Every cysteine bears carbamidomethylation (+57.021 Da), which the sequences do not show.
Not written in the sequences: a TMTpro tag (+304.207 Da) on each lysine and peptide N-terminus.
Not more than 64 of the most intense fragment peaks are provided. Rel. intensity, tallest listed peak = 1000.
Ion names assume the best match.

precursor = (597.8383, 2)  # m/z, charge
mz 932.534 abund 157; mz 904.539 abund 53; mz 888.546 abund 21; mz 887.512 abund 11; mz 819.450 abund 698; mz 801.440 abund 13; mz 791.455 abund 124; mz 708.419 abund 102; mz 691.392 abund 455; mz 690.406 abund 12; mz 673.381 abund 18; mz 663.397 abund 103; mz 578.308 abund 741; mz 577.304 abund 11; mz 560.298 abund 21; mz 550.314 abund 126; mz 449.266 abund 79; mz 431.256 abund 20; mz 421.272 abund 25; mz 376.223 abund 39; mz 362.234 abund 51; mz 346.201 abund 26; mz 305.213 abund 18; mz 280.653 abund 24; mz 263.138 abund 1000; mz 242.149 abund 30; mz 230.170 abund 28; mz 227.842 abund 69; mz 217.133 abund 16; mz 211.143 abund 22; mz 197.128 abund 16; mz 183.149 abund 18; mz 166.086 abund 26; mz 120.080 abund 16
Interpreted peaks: {"166.086": "y1 +F", "263.138": "y2 +P", "376.223": "y3 +L", "362.234": "b1 +G", "449.266": "b2 +S", "578.308": "b3 +E", "691.392": "b4 +L", "819.450": "b5 +Q", "932.534": "b6 +L", "431.256": "b2-H2O", "560.298": "b3-H2O", "673.381": "b4-H2O", "801.440": "b5-H2O", "421.272": "a2", "550.314": "a3", "663.397": "a4", "791.455": "a5", "904.539": "a6", "183.149": "LP-CO internal", "211.143": "LP internal", "242.149": "LQ internal", "120.080": "imm F", "305.213": "tag ion"}
Candidates, best first:
- GSELQLPF [99%]
Elemental formula: C49[13C]7H88N10[15N]2O16
Monoisotopic mass: 1193.6617 Da
Mass error: +0.3 ppm
Backbone bonds with an ion: 7 of 7
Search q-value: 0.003
Protein match: Pre-mRNA-processing-splicing factor 8 (PRPF8, Q6P2Q9)
Taxon: Homo sapiens
Measured neutral mass: 1193.662 Da
Residues the ladder does not order: none

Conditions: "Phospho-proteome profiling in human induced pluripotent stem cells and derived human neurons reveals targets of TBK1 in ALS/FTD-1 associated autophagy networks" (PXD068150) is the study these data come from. Taxon: Homo sapiens. Sample conditions: method: TMTpro 18-plex, Orbitrap HCD MS2. The protein sample was treated with trypsin for digestion. Fragmented using HCD.